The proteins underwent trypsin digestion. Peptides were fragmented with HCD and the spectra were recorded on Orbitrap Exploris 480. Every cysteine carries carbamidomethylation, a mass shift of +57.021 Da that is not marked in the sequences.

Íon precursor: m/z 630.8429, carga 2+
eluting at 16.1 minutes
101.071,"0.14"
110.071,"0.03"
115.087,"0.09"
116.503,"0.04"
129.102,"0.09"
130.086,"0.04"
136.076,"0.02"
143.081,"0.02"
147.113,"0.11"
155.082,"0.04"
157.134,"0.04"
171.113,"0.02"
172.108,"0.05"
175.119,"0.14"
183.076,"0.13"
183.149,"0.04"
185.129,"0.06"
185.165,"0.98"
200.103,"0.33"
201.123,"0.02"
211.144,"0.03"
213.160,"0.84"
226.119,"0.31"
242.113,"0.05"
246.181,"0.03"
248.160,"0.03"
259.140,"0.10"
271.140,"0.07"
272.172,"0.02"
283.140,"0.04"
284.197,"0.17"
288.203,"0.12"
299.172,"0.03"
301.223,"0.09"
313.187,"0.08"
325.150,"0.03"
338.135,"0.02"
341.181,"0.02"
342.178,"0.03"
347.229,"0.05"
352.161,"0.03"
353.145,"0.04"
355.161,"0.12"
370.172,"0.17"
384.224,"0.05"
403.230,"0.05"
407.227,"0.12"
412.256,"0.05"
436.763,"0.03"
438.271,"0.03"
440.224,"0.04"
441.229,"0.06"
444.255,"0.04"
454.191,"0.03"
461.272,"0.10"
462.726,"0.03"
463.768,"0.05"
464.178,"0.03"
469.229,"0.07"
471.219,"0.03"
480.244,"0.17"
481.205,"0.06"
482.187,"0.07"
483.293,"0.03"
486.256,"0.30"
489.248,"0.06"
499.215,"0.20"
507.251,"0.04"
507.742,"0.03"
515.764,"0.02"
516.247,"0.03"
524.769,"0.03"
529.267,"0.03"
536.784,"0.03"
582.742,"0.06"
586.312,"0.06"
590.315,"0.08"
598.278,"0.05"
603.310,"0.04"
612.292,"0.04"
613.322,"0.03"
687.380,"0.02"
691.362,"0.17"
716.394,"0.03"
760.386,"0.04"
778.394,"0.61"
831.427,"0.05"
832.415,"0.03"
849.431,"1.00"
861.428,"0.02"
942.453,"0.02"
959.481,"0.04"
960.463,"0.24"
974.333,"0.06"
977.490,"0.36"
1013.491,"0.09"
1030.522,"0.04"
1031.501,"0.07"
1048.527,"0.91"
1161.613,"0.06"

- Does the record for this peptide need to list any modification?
  No reportable modification.

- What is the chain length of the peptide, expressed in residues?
  Number of residues: 12.

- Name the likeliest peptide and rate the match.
  VLAQASTENTVK
Match confidence: near certain, 99%

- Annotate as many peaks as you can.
  - Q immonium, 101.071
- y1-H2O+, 129.102
- y1-NH3+, 130.086
- y1+, 147.113
- int(LA-CO), 157.134
- int(AQ-CO), 172.108
- int(LA), 185.129
- a2+, 185.165
- int(AQ), 200.103
- int(TV), 201.123
- b2+, 213.160
- y2+, 246.181
- int(AQA), 271.140
- b3+, 284.197
- int(LAQ), 313.187
- y3+, 347.229
- int(LAQA), 384.224
- b4+, 412.256
- y4+, 461.272
- y9-H2O++, 480.244
- b5+, 483.293
- y9++, 489.248
- y10-H2O++, 515.764
- y10++, 524.769
- y5+, 590.315
- y6+, 691.362
- y7-H2O+, 760.386
- y7+, 778.394
- y8-H2O+, 831.427
- y8+, 849.431
- y9-H2O+, 959.481
- y9-NH3+, 960.463
- y9+, 977.490
- y10-H2O+, 1030.522
- y10-NH3+, 1031.501
- y10+, 1048.527
- y11+, 1161.613

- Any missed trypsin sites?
  No missed cleavages.